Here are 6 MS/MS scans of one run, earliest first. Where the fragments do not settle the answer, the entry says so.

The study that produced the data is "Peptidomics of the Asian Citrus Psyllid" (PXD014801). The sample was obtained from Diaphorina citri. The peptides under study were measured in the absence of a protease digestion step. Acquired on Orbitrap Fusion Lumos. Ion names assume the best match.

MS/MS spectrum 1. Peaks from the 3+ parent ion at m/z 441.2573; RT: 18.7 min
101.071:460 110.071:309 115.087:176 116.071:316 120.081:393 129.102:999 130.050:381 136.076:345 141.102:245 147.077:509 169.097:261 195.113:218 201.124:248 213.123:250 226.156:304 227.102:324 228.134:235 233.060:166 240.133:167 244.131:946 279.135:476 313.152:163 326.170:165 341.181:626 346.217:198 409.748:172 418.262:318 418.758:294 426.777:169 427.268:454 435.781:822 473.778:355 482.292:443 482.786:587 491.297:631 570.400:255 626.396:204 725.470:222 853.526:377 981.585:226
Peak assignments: 147.077 [y1 +Q] | 244.131 [y2 +P] | 341.181 [y3 +P] | 626.396 [b5] | 725.470 [b6 +V] | 853.526 [b7 +Q] | 427.268 [b7^2+] | 981.585 [b8 +Q] | 491.297 [b8^2+] | 130.050 [y1-17] | 227.102 [y2-17] | 240.133 [b2-18] | 418.262 [b7-18^2+] | 418.758 [b7-17^2+] | 482.292 [b8-18^2+] | 482.786 [b8-17^2+] | 195.113 [int(PP)] | 228.134 [int(VQ)] | 101.071 [imm(Q)]
Peptide: EKRVIVQQPPQ
P(correct): 0.70
Could also be: KERVIVQQPPQ (0.30)
The order of two neighbouring residues is in doubt.

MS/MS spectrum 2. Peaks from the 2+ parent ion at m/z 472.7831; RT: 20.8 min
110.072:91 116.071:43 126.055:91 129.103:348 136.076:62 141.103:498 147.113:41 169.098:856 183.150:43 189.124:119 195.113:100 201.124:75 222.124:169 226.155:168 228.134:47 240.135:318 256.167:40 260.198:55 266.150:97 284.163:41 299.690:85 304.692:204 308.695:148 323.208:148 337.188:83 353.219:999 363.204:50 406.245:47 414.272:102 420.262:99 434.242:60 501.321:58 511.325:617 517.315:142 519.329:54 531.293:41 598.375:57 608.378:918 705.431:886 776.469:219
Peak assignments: 189.124 [y2 +VA] | 414.272 [y4 +PK] | 511.325 [y5 +P] | 256.167 [y5^2+] | 608.378 [y6 +P] | 304.692 [y6^2+] | 705.431 [y7 +P] | 353.219 [y7^2+] | 776.469 [y8 +A] | 169.098 [b2 +AP] | 240.135 [b3 +A] | 337.188 [b4 +P] | 434.242 [b5 +P] | 531.293 [b6 +P] | 222.124 [b3-18] | 141.103 [a2] | 406.245 [a5] | 195.113 [int(PP)] | 226.155 [int(PK)] | 266.150 [int(PAP)] | 323.208 [int(PPK)] | 363.204 [int(PAPP)] | 420.262 [int(PPPK)] | 517.315 [int(PPPPK)] | 519.329 [int(PPPKV)]
Peptide: APAPPPPKVA
P(correct): 0.98

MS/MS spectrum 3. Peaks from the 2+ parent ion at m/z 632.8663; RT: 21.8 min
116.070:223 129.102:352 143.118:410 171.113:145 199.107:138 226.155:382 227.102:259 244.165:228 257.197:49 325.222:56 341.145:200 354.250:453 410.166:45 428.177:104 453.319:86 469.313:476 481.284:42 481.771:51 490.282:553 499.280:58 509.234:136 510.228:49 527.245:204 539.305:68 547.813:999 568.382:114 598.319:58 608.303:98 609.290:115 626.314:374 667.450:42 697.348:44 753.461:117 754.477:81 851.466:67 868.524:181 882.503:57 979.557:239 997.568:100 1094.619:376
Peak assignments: 116.070 [y1 +P] | 244.165 [y2 +K] | 469.313 [y4 +PK] | 568.382 [y5 +V] | 667.450 [y6 +V] | 754.477 [y7 +S] | 868.524 [y8 +N] | 997.568 [y9 +E] | 1094.619 [y10 +P] | 547.813 [y10^2+] | 171.113 [b2 +AV] | 697.348 [b7] | 226.155 [y2-18] | 354.250 [y3-18] | 979.557 [y9-18] | 490.282 [y9-18^2+] | 539.305 [y10-17^2+] | 143.118 [a2] | 199.107 [int(PE-28)] | 227.102 [int(PE)] | 257.197 [int(KK)] | 325.222 [int(VPK)] | 341.145 [int(PEN)] | 428.177 [int(PENS)] | 453.319 [int(VPKK)] | 527.245 [int(PENSV)] | 626.314 [int(PENSVV)]
Peptide: AVPENSVVPKKP
P(correct): 0.99

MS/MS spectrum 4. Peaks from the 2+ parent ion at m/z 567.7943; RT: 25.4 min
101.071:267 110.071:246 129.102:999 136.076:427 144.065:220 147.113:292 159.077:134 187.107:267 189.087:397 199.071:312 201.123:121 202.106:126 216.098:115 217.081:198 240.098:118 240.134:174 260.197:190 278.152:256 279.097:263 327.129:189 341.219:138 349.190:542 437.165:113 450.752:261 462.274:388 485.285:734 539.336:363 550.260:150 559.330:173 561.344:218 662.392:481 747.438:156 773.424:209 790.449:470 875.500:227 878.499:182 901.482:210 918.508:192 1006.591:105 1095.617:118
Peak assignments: 147.113 [y1 +K] | 278.152 [y2 +M] | 349.190 [y3 +A] | 462.274 [y4 +I] | 561.344 [y5 +V] | 662.392 [y6 +T] | 790.449 [y7 +Q] | 918.508 [y8 +Q] | 217.081 [b2 +DT] | 129.102 [y1-18] | 773.424 [y7-17] | 901.482 [y8-17] | 450.752 [y8-18^2+] | 199.071 [b2-18] | 327.129 [b3-18] | 189.087 [a2] | 201.123 [int(TV)] | 101.071 [imm(Q)]
Peptide: DTQQTVIAMK
P(correct): 0.99

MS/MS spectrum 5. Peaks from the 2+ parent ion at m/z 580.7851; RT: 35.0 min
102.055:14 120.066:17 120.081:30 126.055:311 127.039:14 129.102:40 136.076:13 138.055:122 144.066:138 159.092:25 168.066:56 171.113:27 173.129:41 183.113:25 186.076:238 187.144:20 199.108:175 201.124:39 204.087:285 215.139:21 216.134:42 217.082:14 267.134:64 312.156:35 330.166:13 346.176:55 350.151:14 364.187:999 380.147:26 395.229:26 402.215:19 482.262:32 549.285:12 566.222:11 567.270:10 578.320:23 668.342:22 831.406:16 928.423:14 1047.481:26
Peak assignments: 120.066 [y1 +T] | 267.134 [y2 +F] | 395.229 [y3 +K] | 482.262 [y4 +S] | 668.342 [y5 +W] | 831.406 [y6 +Y] | 1047.481 [y8 +SE] | 201.124 [b2 +IS] | 330.166 [b3 +E] | 102.055 [y1-18] | 183.113 [b2-18] | 312.156 [b3-18] | 173.129 [a2] | 120.081 [imm(F)] | 136.076 [imm(Y)] | 159.092 [imm(W)]
Peptide: ISEYWSKFT
P(correct): 0.90

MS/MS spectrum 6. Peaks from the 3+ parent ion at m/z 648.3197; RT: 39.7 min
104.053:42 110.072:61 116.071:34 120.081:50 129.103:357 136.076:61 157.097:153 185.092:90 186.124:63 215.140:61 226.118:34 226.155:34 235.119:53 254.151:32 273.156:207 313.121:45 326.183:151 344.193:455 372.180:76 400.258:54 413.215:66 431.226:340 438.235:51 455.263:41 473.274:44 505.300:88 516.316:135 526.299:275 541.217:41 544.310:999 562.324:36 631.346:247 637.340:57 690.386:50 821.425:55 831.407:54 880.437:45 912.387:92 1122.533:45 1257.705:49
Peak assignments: 313.121 [y2 +YM] | 541.217 [y4 +PM] | 912.387 [y7 +PHH] | 1122.533 [y9 +PI] | 831.407 [y14^2+] | 185.092 [b2 +SP] | 690.386 [b7] | 821.425 [b8 +M] | 157.097 [a2] | 254.151 [a3] | 104.053 [imm(M)] | 110.072 [imm(H)] | 136.076 [imm(Y)]
Peptide: SPPPPTLMPIPHHPMYM
P(correct): 0.90